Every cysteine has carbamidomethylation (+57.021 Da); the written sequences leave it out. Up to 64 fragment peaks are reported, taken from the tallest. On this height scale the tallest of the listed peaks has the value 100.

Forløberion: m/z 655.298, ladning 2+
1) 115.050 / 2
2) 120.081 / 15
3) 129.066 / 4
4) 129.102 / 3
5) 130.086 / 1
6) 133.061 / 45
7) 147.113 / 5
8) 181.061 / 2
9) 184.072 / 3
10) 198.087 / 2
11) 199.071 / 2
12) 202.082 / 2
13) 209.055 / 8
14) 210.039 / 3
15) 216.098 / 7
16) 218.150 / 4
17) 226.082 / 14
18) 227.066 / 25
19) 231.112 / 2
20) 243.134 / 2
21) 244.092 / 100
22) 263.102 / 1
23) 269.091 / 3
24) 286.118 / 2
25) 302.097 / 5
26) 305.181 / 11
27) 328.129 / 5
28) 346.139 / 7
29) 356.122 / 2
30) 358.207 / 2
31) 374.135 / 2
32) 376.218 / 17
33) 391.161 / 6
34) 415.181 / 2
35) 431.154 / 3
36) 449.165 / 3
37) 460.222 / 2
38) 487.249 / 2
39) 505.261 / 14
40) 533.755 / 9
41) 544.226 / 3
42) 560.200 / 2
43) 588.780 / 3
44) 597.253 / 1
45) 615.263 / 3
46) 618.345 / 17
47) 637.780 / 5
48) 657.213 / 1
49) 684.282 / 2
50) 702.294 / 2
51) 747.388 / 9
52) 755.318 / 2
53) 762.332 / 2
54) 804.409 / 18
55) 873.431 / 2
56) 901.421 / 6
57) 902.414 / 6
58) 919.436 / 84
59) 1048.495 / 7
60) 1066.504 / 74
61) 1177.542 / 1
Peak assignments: immonium F (120.081), y1-H2O (129.102), y1-NH3 (130.086), y1 (147.113), a2 (216.098), y2 (218.150), b2-H2O (226.082), b2-NH3 (227.066), int(EL) (243.134), b2 (244.092), int(FN[+0.9840]) (263.102), int(N[+0.9840]GE) (302.097), y3 (305.181), y4-H2O (358.207), b3-NH3 (374.135), y4 (376.218), b3 (391.161), int(N[+0.9840]GEL) (415.181), int(FN[+0.9840]GE) (449.165), y9++ (460.222), y5-H2O (487.249), y5 (505.261), y10++ (533.755), y11-H2O++ (588.780), y6 (618.345), y7 (747.388), y8 (804.409), y9-H2O (901.421), y9-NH3 (902.414), y9 (919.436), y10-H2O (1048.495), y10 (1066.504), y11-NH3 (1177.542)
Suggested sequence: DQFN[+0.9840]GELEASAK (confidence 0.99)
Mods: deamidation on N4
Elemental formula: C55H84N14O23
Theoretical neutral mass: 1308.5834 Da
Explained intensity: 80%
Bonds covered: 10 of 11

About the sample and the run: The material is from Homo sapiens. Fragmentation: HCD.